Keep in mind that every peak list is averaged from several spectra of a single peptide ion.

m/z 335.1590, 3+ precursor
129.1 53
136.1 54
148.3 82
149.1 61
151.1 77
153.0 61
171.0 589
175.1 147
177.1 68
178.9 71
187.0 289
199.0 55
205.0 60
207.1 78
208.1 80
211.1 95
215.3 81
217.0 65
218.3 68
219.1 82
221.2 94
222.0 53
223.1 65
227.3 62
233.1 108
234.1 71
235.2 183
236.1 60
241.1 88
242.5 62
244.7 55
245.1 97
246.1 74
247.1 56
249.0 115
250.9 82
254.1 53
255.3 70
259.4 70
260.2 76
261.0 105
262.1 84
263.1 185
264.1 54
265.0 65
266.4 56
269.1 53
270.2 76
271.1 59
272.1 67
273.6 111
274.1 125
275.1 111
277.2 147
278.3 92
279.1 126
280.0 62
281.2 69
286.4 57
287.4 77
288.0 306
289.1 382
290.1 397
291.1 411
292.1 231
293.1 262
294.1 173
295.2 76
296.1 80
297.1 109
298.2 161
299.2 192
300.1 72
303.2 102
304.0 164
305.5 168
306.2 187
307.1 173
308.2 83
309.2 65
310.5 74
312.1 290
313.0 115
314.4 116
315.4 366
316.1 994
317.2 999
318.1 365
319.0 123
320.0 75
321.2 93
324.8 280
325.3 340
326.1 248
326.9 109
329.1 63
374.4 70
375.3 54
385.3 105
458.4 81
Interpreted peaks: {"175.1": "y1", "288.0": "y5 2+", "385.3": "y7 2+", "235.2": "b2", "215.3": "b4 2+", "315.4": "b6 2+"}
Best hit: SM(+15.99)HGSIAER, probability 0.98
Monoisotopic mass: 1002.4553 Da | Bond coverage: 4 of 8

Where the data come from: The biological source of the sample is Escherichia coli. Frag. method: CID. Low-resolution MS/MS; allow 0.5 m/z on fragment masses.